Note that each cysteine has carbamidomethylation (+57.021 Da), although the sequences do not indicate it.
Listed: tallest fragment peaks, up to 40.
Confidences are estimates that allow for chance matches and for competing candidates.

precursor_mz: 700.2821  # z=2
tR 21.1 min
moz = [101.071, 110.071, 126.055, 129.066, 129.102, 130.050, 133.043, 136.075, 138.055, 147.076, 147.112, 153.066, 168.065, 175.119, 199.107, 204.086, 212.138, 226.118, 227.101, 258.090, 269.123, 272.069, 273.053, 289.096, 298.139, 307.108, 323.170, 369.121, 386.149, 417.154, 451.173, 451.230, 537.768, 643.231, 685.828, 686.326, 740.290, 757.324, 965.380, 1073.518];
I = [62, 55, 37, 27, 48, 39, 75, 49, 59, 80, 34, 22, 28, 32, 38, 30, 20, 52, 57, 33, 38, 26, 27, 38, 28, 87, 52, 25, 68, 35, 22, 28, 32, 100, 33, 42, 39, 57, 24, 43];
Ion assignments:
* 147.08 = y1
* 307.11 = y2
* 757.32 = y6
* 258.09 = b2
* 386.15 = b3
* 643.23 = b5
* 740.29 = b6
* 129.07 = y1-H2O
* 130.05 = y1-NH3
* 289.10 = y2-H2O
* 417.15 = y3-H2O
* 369.12 = b3-NH3
* 133.04 = a1
* 323.17 = internal-PQP
* 451.23 = internal-PPQQ
* 101.07 = imm Q
Sequences that fit:
1. CPQPCPPQQCQ, 99%
PTMs: only the fixed ones | Elemental formula: C55H86N18O19S3 | Monoisotopic mass: 1398.5479 Da | Error: +1.3 ppm | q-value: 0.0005 | Measured neutral mass: 1398.550 Da

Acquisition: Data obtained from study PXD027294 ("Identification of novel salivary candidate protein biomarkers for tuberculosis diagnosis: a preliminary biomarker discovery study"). In terms of species, the sample is from Homo sapiens. Sample conditions: material: saliva. Protein digestion was performed with trypsin. The fragmentation method was HCD, and the measurements were made on Q Exactive.